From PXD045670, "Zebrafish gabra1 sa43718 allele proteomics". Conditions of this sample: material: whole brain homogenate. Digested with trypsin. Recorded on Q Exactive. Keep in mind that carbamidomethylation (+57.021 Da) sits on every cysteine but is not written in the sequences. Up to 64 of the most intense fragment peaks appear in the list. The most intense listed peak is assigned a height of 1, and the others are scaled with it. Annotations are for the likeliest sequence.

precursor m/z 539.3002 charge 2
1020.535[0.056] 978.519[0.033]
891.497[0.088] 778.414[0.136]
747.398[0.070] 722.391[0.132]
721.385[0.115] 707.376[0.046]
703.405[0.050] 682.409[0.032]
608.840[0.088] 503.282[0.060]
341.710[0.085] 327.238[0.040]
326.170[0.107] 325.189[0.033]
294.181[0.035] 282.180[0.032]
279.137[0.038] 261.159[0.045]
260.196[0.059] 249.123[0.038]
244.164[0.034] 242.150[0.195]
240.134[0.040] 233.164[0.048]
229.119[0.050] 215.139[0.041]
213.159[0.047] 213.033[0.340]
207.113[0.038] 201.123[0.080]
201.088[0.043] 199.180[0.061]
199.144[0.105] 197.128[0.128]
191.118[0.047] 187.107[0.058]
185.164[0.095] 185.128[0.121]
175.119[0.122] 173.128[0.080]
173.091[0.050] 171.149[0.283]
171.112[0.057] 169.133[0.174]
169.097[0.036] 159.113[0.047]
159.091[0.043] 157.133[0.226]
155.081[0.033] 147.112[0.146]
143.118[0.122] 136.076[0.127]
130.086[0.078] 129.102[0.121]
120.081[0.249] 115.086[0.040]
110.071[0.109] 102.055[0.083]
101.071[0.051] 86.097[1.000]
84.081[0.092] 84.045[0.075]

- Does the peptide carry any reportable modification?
  Nope.

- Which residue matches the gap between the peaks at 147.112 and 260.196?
  The gap comes to 113.084. The residue that fits is leucine or isoleucine (L/I), residue mass 113.084.

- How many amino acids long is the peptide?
  10 amino acid residues.

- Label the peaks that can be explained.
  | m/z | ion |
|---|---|
| 84.05 | imm. Q-NH3 |
| 84.08 | imm. K-NH3 |
| 86.10 | imm. L/I |
| 101.07 | imm. Q |
| 120.08 | imm. F |
| 129.10 | y1-H2O |
| 130.09 | y1-NH3 |
| 147.11 | y1 |
| 159.11 | a2 |
| 169.10 | b2-H2O |
| 187.11 | b2 |
| 260.20 | y2 |
| 282.18 | b3-H2O |
| 503.28 | y5 |
| 778.41 | y7 |
| 891.50 | y8 |
| 978.52 | y9 |

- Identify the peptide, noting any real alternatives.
  - VSLFQGADLK, almost certain

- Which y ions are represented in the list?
  y1, y2, y5, y7, y8 and y9.